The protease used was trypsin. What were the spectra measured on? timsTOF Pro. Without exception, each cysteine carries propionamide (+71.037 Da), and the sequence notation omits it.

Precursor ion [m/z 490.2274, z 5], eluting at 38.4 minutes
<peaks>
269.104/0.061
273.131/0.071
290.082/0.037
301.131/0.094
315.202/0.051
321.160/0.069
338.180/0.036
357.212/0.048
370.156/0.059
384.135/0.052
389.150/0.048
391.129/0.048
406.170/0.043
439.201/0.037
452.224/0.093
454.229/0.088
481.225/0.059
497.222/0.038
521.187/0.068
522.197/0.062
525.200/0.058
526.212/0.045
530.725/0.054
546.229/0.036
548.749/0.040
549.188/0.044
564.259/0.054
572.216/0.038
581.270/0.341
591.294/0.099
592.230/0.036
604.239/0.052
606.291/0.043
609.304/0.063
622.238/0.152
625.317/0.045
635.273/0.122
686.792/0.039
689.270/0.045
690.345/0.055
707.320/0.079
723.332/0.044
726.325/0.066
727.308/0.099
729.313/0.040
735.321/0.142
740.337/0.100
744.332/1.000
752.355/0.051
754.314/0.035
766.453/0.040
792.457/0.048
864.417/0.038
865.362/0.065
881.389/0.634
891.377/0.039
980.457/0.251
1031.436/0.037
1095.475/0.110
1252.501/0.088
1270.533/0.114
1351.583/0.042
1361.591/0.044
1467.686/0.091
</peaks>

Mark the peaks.
269.104 [int. HM]; 290.082 [int. CD]; 301.131 [int. HY]; 321.160 [y2-17]; 338.180 [y2]; 357.212 [int. DLK]; 370.156 [b3]; 384.135 [int. MHD]; 389.150 [int. CDV]; 391.129 [int. TCD]; 452.224 [y3]; 581.270 [y4]; 604.239 [b5-18]; 622.238 [b5]; 635.273 [y9^2+]; 726.325 [y5-18]; 727.308 [y5-17]; 735.321 [b6]; 744.332 [y5]; 881.389 [y6]; 980.457 [y7]; 1095.475 [y8]; 1252.501 [y9-17]

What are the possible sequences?
THMHDLKDVTCDVHYENYR (prob. 99%)